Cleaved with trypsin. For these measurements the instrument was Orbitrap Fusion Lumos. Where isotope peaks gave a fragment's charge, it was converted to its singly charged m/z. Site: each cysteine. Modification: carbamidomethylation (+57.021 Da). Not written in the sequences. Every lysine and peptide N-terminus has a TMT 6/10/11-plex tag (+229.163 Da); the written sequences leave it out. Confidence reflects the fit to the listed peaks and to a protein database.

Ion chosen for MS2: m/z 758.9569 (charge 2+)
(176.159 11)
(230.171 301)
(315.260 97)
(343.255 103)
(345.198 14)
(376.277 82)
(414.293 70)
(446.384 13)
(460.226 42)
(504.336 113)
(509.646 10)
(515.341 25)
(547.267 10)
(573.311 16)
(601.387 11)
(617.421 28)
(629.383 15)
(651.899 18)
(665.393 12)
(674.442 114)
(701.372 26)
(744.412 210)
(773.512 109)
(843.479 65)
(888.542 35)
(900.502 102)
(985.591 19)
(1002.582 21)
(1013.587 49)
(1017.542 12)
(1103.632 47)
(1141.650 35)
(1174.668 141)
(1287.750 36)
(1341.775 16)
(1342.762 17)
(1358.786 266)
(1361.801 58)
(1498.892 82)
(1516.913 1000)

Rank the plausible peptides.
IATNDVGIQK [confident]

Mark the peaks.
230.171 cleaved tag, 315.260 a1, 343.255 b1, 376.277 y1, 414.293 b2, 504.336 y2, 515.341 b3, 601.387 a4, 617.421 y3, 629.383 b4, 674.442 y4, 744.412 b5, 773.512 y5, 843.479 b6, 888.542 y6, 900.502 b7, 985.591 a8, 1002.582 y7, 1013.587 b8, 1103.632 y8, 1141.650 b9, 1174.668 y9, 1516.913 p

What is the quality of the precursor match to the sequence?
Since the calculated m/z is 758.9586, the error works out to -2.2 ppm.